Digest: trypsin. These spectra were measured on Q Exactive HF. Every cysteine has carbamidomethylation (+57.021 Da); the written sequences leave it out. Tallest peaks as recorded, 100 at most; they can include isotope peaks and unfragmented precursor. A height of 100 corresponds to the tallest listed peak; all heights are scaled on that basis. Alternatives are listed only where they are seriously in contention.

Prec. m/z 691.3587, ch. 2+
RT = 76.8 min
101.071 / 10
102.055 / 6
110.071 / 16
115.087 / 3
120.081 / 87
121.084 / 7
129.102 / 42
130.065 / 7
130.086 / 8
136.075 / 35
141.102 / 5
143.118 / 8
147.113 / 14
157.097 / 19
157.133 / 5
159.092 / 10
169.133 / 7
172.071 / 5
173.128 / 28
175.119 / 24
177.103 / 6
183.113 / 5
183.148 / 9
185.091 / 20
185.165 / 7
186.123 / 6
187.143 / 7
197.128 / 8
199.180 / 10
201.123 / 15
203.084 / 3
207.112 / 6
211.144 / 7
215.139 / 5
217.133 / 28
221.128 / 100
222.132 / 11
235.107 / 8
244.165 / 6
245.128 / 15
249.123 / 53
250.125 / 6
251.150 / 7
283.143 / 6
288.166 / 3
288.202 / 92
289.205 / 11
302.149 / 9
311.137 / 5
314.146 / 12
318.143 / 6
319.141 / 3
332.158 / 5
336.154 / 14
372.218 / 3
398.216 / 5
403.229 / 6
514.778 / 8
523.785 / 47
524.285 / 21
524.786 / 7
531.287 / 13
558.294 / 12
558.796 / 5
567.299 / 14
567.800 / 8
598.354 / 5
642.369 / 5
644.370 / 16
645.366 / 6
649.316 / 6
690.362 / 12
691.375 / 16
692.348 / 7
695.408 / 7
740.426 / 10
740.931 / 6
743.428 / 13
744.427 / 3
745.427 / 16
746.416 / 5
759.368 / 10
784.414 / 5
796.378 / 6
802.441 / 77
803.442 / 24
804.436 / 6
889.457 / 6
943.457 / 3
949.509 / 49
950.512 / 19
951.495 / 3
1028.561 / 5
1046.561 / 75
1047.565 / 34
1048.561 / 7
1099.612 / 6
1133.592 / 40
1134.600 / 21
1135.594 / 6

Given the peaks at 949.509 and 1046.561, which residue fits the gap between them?
The match is proline (P): gap 97.052, residue mass 97.053.

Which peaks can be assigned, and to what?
[(175.119, "y1+ +R"), (288.202, "y2+ +I"), (403.229, "y3+ +D"), (531.287, "y4+ +Q"), (644.370, "y5+ +I"), (802.441, "y7+ +GT"), (949.509, "y8+ +F"), (1046.561, "y9+ +P"), (523.785, "y9++"), (1133.592, "y10+ +S"), (567.299, "y10++"), (249.123, "b2+ +TF"), (336.154, "b3+ +S"), (514.778, "y9-H2O++"), (558.294, "y10-H2O++"), (318.143, "b3-H2O+"), (221.128, "a2+"), (157.097, "SP-CO internal"), (185.091, "SP internal"), (187.143, "TI-CO internal"), (197.128, "TI-H2O internal"), (207.112, "FS-CO internal"), (215.139, "TI internal"), (217.133, "PF-CO internal"), (235.107, "FS internal"), (245.128, "PF internal"), (302.149, "PFG internal"), (332.158, "FSP internal"), (101.071, "Q immonium"), (120.081, "F immonium"), (121.084, "F immonium iso1"), (222.132, "a2+ iso1"), (250.125, "b2+ iso1"), (289.205, "y2+ iso1"), (524.285, "y9++ iso1"), (524.786, "y9++ iso2"), (558.796, "y10-H2O++ iso1"), (567.800, "y10++ iso1"), (803.442, "y7+ iso1"), (950.512, "y8+ iso1"), (1047.565, "y9+ iso1"), (1048.561, "y9+ iso2"), (1134.600, "y10+ iso1"), (1135.594, "y10+ iso2")]

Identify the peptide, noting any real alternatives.
- TFSPFGTIQDIR (near certain, 99%)

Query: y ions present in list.
y1, y2, y3, y4, y5, y7, y8, y9 and y10.

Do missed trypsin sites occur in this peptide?
Missed sites: 0.

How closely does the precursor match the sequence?
Against the calculated m/z of 691.3592, the error is -0.7 ppm.